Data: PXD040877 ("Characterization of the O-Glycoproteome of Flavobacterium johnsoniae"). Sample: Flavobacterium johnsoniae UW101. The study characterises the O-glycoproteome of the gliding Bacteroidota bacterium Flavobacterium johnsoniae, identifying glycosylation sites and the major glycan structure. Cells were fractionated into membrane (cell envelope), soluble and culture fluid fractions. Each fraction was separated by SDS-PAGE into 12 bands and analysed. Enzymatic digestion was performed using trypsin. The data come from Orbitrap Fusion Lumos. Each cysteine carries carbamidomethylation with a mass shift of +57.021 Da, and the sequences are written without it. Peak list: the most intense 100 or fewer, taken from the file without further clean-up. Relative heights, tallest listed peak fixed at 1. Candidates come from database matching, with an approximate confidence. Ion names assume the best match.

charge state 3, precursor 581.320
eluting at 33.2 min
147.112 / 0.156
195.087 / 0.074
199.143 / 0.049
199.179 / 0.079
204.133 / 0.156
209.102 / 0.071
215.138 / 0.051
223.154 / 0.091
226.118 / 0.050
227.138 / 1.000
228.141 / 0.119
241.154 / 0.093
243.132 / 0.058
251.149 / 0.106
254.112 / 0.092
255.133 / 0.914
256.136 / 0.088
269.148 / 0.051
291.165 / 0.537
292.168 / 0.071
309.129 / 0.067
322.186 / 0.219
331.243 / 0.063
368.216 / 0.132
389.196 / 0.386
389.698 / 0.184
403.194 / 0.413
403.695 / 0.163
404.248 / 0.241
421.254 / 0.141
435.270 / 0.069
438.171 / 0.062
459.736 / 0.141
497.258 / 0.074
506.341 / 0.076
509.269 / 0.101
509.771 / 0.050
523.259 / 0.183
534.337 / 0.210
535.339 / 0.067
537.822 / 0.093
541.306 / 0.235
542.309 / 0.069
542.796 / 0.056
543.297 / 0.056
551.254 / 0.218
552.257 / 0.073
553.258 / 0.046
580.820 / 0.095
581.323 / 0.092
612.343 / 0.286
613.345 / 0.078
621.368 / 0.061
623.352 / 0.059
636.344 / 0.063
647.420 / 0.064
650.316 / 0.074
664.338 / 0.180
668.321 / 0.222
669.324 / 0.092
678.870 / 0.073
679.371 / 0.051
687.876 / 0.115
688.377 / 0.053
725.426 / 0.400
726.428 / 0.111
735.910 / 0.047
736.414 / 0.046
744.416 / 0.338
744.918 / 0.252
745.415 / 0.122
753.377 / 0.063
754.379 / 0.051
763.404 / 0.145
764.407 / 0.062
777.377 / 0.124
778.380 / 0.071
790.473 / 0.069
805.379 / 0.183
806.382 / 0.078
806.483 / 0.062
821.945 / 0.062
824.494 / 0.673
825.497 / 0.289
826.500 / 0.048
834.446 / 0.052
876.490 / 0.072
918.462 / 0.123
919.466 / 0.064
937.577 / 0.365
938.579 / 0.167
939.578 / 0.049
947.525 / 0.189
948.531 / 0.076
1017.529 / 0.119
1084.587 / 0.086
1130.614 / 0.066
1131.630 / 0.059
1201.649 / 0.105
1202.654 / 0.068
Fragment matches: 147.112 y1, 195.087 GH internal, 204.133 y2, 209.102 AH internal, 215.138 EL-CO internal, 223.154 HI-CO internal, 227.138 a2, 228.141 a2 M+1, 243.132 EL internal, 251.149 HI internal, 255.133 b2, 256.136 b2 M+1, 291.165 y3, 292.168 y3 M+1, 309.129 NGH internal, 322.186 IAH internal, 368.216 b3, 403.194 b7²⁺, 403.695 b7²⁺ M+1, 404.248 y4, 421.254 VIAH internal, 435.270 IAHI internal, 438.171 ENGH internal, 459.736 b8²⁺, 497.258 b4, 509.269 b9²⁺, 509.771 b9²⁺ M+1, 537.822 y10²⁺, 541.306 y5, 542.309 y5 M+1, 581.323 precursor³⁺, 612.343 y6, 613.345 y6 M+1, 623.352 y12²⁺, 650.316 b6-H2O, 668.321 b6, 669.324 b6 M+1, 678.870 y13-H2O²⁺, 679.371 y13-H2O²⁺ M+1, 687.876 y13²⁺, 688.377 y13²⁺ M+1, 725.426 y7, 726.428 y7 M+1, 735.910 y14-NH3²⁺, 736.414 y14-NH3²⁺ M+1, 744.416 y14²⁺, 744.918 y14²⁺ M+1, 745.415 y14²⁺ M+2, 805.379 b7, 806.382 b7 M+1, 806.483 y8-H2O, 824.494 y8, 825.497 y8 M+1, 826.500 y8 M+2, 918.462 b8, 919.466 b8 M+1, 937.577 y9, 938.579 y9 M+1, 939.578 y9 M+2, 1017.529 b9, 1130.614 b10, 1201.649 b11, 1202.654 b11 M+1
Top candidate: (+26)-VELENGHIVIAHISGK
ID confidence: 75%